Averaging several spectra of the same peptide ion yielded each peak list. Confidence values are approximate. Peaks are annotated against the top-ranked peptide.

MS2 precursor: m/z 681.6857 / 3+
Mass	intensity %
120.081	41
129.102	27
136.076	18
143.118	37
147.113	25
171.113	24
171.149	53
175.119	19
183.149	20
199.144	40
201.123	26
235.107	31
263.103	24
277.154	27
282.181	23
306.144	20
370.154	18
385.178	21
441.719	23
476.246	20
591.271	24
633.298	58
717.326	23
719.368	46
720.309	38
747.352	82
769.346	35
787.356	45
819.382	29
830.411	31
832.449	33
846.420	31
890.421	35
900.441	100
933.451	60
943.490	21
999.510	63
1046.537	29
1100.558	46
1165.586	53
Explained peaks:
y1-H2O	129.102
a2	143.118
y1	147.113
b2	171.113
y2-NH3	201.123
internal PLA	282.181
y5	476.246
y6	591.271
y7	720.309
y8	819.382
b8	830.411
y9	890.421
b9	943.490
y11	1100.558
Candidate: AVTMIAENLPLAVEDGSNAK
Confidence: 90%
Lower-ranked matches: -
Modified residues: none | Molecular formula: C87H147N23O31S | Theoretical neutral mass: 2042.0354 Da | Bond coverage: 9 of 19 | Protein match: Probable alcohol dehydrogenase (yiaY, P37686) | Protein positions: 219-238 | Protein's organism: Escherichia coli

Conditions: This one is from Escherichia coli. Peptides were fragmented with HCD.